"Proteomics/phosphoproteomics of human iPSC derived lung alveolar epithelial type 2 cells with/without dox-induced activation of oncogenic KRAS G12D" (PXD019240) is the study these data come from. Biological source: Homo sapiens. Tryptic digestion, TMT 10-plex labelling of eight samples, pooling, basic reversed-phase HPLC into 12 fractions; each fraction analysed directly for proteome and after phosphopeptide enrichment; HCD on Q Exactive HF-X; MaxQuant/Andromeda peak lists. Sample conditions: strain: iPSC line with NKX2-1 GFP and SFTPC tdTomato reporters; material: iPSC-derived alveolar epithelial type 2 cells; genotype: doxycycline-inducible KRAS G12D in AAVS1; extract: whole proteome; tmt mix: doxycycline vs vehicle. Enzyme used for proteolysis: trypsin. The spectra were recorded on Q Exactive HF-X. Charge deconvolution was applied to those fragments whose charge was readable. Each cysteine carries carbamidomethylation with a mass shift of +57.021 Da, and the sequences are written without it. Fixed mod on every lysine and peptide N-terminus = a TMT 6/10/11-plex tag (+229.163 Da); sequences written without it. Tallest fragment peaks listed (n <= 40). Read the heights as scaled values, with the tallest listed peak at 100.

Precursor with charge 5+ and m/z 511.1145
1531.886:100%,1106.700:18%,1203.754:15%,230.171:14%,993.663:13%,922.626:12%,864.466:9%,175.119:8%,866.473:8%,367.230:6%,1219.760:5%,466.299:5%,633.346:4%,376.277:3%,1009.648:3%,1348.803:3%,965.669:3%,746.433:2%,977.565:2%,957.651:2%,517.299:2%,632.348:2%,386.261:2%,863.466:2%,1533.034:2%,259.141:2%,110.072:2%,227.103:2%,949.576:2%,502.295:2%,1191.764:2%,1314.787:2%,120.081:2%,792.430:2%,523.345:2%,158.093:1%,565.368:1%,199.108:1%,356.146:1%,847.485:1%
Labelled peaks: y1 (376.277), y2 (523.345), y4 (1009.648), y5 (1106.700), y6 (1203.754), b1 (367.230), b2 (466.299), b3 (565.368), b4 (922.626), b5 (993.663), b7 (1219.760), b8 (1348.803), y7-18 (1314.787), a5 (965.669), a7 (1191.764), internal PEE (356.146), immonium H (110.072), immonium F (120.081), whole tag (230.171)
Top hit: HVVKAPEEPPKEFK, probability 99%
Modifications: only the fixed ones
Precursor mass error: +0.6 ppm
Backbone bonds with an ion: 11 of 13
Protein's organism: Homo sapiens